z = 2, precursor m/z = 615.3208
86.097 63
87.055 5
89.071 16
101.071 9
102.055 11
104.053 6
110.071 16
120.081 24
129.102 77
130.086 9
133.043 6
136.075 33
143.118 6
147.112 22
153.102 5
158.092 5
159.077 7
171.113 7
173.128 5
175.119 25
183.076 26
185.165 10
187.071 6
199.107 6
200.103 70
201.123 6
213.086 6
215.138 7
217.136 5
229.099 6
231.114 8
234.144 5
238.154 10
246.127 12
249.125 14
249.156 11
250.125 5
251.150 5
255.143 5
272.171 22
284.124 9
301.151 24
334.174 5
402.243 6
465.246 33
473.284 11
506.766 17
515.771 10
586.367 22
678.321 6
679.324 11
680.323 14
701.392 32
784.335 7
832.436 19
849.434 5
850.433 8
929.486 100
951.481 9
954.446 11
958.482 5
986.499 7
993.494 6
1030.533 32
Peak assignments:
175.119,y1+ +R
402.243,y3+ +QV
473.284,y4+ +A
586.367,y5+ +L
701.392,y6+ +D
832.436,y7+ +M
929.486,y8+ +P
465.246,y8++
1030.533,y9+ +T
515.771,y9++
200.103,b2+ +AQ
301.151,b3+ +T
158.092,y1-NH3+
506.766,y9-H2O++
183.076,b2-NH3+
284.124,b3-NH3+
171.113,internal TP-CO
199.107,internal TP
229.099,internal PM
86.097,immonium L/I
101.071,immonium Q
104.053,immonium M
Suggested sequence: AQTPMDLAQVR (prob. 99%)
Calculated mass: 1228.6234 Da
Mass error: +3.0 ppm
Matched intensity: 53%
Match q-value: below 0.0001
Protein: AP-2 complex subunit alpha (A0A7M7Q9L9)
Residues: 857-867
Species: Nasonia vitripennis
Neutral mass: 1228.627 Da

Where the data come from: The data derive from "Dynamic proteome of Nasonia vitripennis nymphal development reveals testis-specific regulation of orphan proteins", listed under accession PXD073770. The specimen is from Nasonia vitripennis. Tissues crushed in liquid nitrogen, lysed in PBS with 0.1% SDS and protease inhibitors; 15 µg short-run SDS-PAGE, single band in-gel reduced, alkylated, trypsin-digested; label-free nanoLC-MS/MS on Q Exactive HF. The digestion used trypsin. The spectra were recorded on Q Exactive HF.